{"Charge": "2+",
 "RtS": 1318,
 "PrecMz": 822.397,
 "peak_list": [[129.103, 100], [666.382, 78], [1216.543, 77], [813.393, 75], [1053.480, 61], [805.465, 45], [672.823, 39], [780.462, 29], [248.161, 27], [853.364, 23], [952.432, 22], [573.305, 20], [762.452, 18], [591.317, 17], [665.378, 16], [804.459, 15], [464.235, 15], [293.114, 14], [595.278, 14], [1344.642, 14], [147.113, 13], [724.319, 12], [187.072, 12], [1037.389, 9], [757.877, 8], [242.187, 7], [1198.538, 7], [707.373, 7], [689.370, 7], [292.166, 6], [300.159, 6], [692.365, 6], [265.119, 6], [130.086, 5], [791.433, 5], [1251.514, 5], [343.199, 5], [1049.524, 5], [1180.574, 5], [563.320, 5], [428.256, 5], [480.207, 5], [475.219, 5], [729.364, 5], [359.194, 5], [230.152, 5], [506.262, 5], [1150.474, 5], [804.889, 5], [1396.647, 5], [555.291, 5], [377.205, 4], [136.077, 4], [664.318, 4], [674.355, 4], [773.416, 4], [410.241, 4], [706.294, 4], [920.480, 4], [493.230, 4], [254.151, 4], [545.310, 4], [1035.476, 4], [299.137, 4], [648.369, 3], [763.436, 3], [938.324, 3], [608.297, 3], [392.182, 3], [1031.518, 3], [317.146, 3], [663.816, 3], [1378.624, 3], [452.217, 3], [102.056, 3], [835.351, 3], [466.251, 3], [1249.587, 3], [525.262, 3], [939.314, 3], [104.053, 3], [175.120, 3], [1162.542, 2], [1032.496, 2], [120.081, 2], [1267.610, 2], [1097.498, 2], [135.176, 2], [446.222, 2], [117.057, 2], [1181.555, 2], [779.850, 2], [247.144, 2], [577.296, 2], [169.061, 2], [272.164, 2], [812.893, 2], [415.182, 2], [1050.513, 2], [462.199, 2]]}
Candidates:
1) EGIKYTVEEMSETK	99%
Calculated monoisotopic mass: 1642.7760 Da; Matched intensity: 67%; Cleavages seen: 13 of 13; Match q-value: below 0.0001; Species: Methanococcus maripaludis; Precursor neutral mass: 1642.779 Da; Residues whose order the peaks leave open: none
Annotation:
147.113	y1
248.161	y2
377.205	y3
464.235	y4
595.278	y5
724.319	y6
853.364	y7
952.432	y8
1053.480	y9
1216.543	y10
1344.642	y11
672.823	y11^2+
729.364	y12^2+
757.877	y13^2+
187.072	b2
300.159	b3
428.256	b4
591.317	b5
692.365	b6
791.433	b7
920.480	b8
1049.524	b9
525.262	b9^2+
1180.574	b10
1396.647	b12
129.103	y1-H2O
130.086	y1-NH3
230.152	y2-H2O
359.194	y3-H2O
446.222	y4-H2O
835.351	y7-H2O
1035.476	y9-H2O
1198.538	y10-H2O
663.816	y11-H2O^2+
664.318	y11-NH3^2+
169.061	b2-H2O
410.241	b4-H2O
573.305	b5-H2O
674.355	b6-H2O
773.416	b7-H2O
1031.518	b9-H2O
1032.496	b9-NH3
1162.542	b10-H2O
1249.587	b11-H2O
1378.624	b12-H2O
102.056	a1
272.164	a3
563.320	a5
763.436	a7
813.393	precursor-H2O^2+
242.187	internal-IK
265.119	internal-YT
292.166	internal-KY
493.230	internal-YTVE
104.053	immonium M
136.077	immonium Y

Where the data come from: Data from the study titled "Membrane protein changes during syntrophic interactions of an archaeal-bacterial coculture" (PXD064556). The study covers Nitratidesulfovibrio vulgaris str. Hildenborough and Methanococcus maripaludis S2. Sample conditions: treatment: monoculture; material: whole cells; medium: CCMA medium, anaerobic, 37 °C; time: stationary phase. The enzyme used for digestion was trypsin. Acquisition: HCD on Orbitrap Exploris 480.